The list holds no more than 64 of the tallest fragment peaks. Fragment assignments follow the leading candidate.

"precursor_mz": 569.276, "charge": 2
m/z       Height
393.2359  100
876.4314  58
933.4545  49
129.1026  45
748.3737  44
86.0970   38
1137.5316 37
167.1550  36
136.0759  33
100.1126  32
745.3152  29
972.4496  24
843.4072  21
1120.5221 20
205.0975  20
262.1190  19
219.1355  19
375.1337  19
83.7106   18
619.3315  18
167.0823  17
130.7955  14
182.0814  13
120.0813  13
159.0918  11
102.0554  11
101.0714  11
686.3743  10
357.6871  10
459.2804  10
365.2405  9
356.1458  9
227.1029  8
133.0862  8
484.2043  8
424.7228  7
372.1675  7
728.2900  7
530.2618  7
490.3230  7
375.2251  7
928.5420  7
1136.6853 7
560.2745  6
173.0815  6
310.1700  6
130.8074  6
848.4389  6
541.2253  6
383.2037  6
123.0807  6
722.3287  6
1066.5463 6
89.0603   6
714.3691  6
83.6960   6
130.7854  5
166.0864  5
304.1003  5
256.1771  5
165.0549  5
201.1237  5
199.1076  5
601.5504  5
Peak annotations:
101.0714 → imm(Q)
102.0554 → imm(E)
159.0918 → imm(W)
205.0975 → y1
256.1771 → b2
262.1190 → y2
310.1700 → b5^2
356.1458 → int. PEE
365.2405 → a3
372.1675 → y3-H2O
375.2251 → b3-H2O
393.2359 → b3
484.2043 → int. PEEQ
541.2253 → int. PEEQG
560.2745 → p-H2O^2
619.3315 → b5
728.2900 → y6-NH3
745.3152 → y6
748.3737 → b6
848.4389 → a7
876.4314 → b7
933.4545 → b8
Top candidate: RVHPEEQGW
Probability correct: 0.99
Chemical formula: C50H72N16O15
Calculated mass: 1136.5363 Da
Explained intensity: 44%

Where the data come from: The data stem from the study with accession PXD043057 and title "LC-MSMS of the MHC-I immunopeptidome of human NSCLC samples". The sample originates from Homo sapiens. The sample: material: lung tumor tissue; clinical group: non-small cell lung carcinoma; extract: MHC class I immunoprecipitation (W6/32), eluted peptides. Protease: none. Measurements were performed with orbitrap as the instrument.